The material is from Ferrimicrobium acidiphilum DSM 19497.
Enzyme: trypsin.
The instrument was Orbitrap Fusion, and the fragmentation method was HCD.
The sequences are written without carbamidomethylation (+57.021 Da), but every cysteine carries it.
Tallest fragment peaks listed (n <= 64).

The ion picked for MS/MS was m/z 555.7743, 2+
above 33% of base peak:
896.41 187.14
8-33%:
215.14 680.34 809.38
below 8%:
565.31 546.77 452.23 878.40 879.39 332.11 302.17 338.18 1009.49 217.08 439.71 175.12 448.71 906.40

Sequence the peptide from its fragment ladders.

The precursor, m/z 555.7743 with charge state 2+, has neutral mass 1109.534 Da.

Beginning at water plus a proton (19.018), read the y ions from the C-terminus:
y1 175.12: +156.10 = R
y2 338.18: +163.06 = Y
y3 452.23: +114.05 = N
y4 565.31: +113.08 = L/I
y5 680.34: +115.03 = D
y6 809.38: +129.04 = E
y7 896.41: +87.03 = S
y8 1009.49: +113.08 = L/I
Remaining mass between the last y ion and MH+: 101.05 = T

b ions: N-terminus first, starting mass one proton (1.007):
b2 215.14: +214.13 = a gap (could be L/I + T, in either order)
b3 302.17: +87.03 = S

The spectrum is assigned to TLSEDLNYR, calculated mass 1109.535 Da. The masses do not tell L from I, so that choice is not read from the ladders.

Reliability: 0.99
Fragment matches: y1 (175.12), y2 (338.18), y3 (452.23), y4 (565.31), y5 (680.34), y6 (809.38), y7 (896.41), y7^2 (448.71), y8 (1009.49), b2 (215.14), b3 (302.17), y7-H2O (878.40), y7-NH3 (879.39), y7-H2O^2 (439.71), a2 (187.14), precursor-H2O^2 (546.77), internal-SE (217.08), internal-SED (332.11)